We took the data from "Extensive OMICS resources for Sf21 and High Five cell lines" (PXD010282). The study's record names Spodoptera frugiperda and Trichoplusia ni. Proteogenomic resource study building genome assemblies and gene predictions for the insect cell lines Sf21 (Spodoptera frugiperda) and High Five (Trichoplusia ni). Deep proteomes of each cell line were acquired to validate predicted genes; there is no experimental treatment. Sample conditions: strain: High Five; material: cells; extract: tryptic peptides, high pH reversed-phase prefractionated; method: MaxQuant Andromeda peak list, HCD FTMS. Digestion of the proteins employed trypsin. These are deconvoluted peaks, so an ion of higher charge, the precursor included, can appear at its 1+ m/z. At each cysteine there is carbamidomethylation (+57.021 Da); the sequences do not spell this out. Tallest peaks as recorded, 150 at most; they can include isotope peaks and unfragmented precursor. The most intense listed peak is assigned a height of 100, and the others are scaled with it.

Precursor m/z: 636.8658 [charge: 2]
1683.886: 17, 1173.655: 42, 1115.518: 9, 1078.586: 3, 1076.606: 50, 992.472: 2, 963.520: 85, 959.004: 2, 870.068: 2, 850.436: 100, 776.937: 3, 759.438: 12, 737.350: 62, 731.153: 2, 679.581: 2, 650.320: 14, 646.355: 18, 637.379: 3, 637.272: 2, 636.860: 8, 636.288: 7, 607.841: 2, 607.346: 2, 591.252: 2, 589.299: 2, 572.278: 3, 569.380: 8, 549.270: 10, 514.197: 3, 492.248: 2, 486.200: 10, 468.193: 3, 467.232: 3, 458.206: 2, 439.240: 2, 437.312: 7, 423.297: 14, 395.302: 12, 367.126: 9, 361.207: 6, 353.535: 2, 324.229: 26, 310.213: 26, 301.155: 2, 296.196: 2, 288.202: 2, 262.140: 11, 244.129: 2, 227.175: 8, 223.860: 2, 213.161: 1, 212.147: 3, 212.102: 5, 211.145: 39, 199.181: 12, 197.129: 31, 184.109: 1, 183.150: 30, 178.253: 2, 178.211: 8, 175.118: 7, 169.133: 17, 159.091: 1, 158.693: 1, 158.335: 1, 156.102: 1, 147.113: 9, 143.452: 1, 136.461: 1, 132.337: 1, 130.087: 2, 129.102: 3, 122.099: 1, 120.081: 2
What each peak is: y1-H2O (129.102), y1-NH3 (130.087), y1 (147.113), a2 (169.133), internal-PL-CO (183.150), b2 (197.129), internal-LI-CO (199.181), internal-PL (211.145), internal-PL isotope (212.147), internal-LI (227.175), y2-H2O (244.129), y2 (262.140), b3 (310.213), internal-PLI (324.229), y3 (361.207), a4 (395.302), b4 (423.297), internal-PLII (437.312), y4 (492.248), y5 (549.270), y6 (650.320), y7 (737.350), y8 (850.436), y9 (963.520), y10 (1076.606), y11 (1173.655)
Best candidate: VPLIISTGMVDK
P(correct): 99%
Alternatives: none close
Modified residues: none
Precursor error: +0.9 ppm
Intensity explained: 77%
Bonds covered: 11 of 11
Observed mass: 1271.717 Da
Order not shown by the fragments: none